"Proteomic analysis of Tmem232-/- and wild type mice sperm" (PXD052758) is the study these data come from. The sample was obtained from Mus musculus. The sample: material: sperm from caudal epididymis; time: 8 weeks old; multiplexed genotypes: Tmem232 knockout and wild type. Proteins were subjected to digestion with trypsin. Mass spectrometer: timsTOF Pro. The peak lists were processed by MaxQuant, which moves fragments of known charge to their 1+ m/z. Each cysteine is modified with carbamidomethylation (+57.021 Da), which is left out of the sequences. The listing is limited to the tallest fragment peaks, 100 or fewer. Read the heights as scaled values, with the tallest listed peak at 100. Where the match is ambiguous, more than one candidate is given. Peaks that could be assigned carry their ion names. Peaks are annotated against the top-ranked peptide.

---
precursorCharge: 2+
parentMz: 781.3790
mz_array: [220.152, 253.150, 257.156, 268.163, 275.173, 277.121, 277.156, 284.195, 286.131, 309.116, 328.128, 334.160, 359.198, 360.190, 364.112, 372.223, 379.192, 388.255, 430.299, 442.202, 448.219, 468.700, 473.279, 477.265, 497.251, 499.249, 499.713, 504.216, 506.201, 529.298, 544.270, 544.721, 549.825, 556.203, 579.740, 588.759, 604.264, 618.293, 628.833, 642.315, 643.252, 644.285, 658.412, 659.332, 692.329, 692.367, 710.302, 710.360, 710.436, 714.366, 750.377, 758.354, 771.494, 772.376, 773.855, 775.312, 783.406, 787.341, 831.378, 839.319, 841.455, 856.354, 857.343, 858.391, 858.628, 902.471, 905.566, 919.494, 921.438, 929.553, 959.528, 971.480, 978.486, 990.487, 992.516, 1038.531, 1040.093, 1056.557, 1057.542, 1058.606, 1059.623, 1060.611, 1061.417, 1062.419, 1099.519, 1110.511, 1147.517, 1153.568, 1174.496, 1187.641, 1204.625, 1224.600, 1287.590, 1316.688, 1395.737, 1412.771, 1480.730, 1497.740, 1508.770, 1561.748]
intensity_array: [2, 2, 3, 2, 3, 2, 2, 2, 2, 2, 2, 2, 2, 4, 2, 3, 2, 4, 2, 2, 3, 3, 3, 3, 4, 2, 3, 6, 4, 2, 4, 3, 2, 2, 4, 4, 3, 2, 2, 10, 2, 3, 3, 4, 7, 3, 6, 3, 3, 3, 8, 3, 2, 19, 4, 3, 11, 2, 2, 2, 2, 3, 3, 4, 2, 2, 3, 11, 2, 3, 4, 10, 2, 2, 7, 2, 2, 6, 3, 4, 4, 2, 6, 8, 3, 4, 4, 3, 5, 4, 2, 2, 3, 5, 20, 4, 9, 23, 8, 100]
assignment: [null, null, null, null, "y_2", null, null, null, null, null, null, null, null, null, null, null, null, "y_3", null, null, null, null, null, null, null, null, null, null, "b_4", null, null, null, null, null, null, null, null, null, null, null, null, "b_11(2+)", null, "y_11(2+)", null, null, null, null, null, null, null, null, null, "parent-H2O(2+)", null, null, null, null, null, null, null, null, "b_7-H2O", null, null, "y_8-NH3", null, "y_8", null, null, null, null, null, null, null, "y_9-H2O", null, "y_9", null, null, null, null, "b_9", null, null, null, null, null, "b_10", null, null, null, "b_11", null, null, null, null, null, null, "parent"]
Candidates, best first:
1) PM[Oxidation]NFHMTGELLQK - 45%
2) P[Oxidation]MNFHMTGELLQK - 15%
Same sequence; the site is what is uncertain.
Observed mass: 1560.743 Da